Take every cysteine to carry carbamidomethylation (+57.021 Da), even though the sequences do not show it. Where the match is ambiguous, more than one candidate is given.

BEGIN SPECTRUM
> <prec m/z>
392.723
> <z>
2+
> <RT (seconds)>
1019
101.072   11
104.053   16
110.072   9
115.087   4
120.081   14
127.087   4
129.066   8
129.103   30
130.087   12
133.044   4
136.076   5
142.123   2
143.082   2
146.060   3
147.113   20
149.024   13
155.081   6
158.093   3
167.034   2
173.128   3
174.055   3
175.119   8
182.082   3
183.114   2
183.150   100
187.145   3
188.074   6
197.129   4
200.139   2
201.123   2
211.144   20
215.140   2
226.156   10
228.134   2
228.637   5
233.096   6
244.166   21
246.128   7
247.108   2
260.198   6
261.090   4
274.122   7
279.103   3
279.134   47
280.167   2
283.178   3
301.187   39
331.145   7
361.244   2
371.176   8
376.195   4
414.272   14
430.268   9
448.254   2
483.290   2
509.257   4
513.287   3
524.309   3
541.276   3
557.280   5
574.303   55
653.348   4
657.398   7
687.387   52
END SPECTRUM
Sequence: PICLGPK
Confidence: 0.99
Mods: only the fixed ones | Chemical formula: C35H61N9O9S | Calculated monoisotopic mass: 783.4313 Da | Explained intensity: 64% | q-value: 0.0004 | Observed mass: 783.431 Da | Cleavage: one end was not made by the enzyme | Order taken from the database: none
Peak annotations:
183.150	a2
574.303	y5
687.387	y6
301.187	y3
129.103	y1-H2O
244.166	y2
211.144	b2
147.113	y1
414.272	y4
130.087	y1-NH3
226.156	y2-H2O
371.176	b3
331.145	int CLG
274.122	int IC
246.128	int IC-CO
155.081	int GP
557.280	y5-NH3
133.044	immonium C(cam)
127.087	int GP-CO
283.178	y3-H2O
513.287	a5
541.276	b5

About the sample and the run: Taxon: Salmo salar. Sample conditions: material: blood serum. The peptides result from digestion with trypsin. Mass spectrometer Q Exactive, fragmentation HCD.